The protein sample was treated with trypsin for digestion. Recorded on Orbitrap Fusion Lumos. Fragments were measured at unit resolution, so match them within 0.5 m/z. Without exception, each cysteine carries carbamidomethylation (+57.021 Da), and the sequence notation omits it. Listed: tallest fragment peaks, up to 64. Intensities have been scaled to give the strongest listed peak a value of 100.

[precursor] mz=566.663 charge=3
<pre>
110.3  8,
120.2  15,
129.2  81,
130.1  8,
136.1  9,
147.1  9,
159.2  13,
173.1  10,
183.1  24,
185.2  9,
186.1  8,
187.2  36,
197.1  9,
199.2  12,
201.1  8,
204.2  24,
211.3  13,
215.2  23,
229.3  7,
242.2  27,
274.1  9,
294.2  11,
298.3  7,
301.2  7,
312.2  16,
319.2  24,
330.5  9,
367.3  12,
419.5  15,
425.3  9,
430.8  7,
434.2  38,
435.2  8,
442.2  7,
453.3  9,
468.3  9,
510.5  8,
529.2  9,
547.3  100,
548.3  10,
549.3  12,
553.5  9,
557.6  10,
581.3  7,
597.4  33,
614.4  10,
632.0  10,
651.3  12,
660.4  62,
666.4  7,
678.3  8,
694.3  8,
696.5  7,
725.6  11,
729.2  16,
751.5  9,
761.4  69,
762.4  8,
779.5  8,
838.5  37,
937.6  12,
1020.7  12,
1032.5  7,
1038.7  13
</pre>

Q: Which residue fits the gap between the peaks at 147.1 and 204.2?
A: Spacing 57.1 -> glycine (G), residue mass 57.0.

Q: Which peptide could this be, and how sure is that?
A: IKPITLGDVTIIDDGK
Reliability: 0.99
Other contenders: nothing close

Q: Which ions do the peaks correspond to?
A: 547.3 is y(5), 129.2 is y(1)-H2O, 761.4 is y(7), 660.4 is y(6), 434.2 is y(4), 838.5 is b(8), 187.2 is y(2)-NH3, 242.2 is b(2), 204.2 is y(2), 319.2 is y(3), 729.2 is y(14)²⁺, 1038.7 is b(10), 937.6 is b(9), 548.3 is y(5)+i, 553.5 is b(5), 529.2 is y(15)³⁺ or y(5)-H2O, 147.1 is y(1), 435.2 is y(4)+i, 762.4 is y(7)+i, 666.4 is b(6), 301.2 is y(3)-H2O, 1032.5 is y(10), 430.8 is y(8)²⁺